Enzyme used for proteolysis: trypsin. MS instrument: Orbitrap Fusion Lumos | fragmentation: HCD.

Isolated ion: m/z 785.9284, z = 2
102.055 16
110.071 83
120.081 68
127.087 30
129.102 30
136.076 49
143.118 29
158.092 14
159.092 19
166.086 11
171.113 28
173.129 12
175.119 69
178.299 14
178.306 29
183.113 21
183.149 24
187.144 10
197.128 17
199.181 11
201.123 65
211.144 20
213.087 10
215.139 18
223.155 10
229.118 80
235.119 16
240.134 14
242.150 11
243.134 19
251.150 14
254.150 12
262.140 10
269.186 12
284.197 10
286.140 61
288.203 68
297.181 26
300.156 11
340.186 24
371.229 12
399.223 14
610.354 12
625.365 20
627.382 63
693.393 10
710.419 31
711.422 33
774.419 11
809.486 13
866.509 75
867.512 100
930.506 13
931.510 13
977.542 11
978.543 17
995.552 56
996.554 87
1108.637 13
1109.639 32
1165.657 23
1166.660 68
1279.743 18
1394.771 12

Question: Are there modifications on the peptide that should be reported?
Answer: Yes (oxidation on M9).

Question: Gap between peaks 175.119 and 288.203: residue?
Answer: It works out to 113.084, which fits leucine or isoleucine (L/I) (residue mass 113.084).

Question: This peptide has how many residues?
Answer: Number of residues: 14.

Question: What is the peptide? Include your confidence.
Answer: IDLGLEGVM[Oxidation]PLEIR
Conf.: near certain, 98%
Alternatives: nothing close

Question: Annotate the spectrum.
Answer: 102.055 Imm-E, 158.092 y1-NH3, 175.119 y1, 201.123 a2, 229.118 b2, 284.197 internal-LGL, 286.140 internal-DLG, 288.203 y2, 300.156 internal-GLE, 340.186 internal-PLE, 371.229 a4, 399.223 b4, 610.354 y5-NH3, 627.382 y5, 710.419 y6-CH4SO, 774.419 y6, 809.486 y7-CH4SO, 866.509 y8-CH4SO, 930.506 y8, 931.510 y8 iso1, 995.552 y9-CH4SO, 1108.637 y10-CH4SO, 1165.657 y11-CH4SO

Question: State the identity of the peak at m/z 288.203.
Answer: The ion observed at m/z 288.203 is y2. It represents the last 2 residues (IR), charge 1+.

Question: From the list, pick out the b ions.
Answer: b2 and b4.

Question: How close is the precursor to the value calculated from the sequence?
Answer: Against the calculated m/z of 785.9291, the error is -0.9 ppm.

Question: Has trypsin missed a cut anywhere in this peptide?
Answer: Zero missed sites.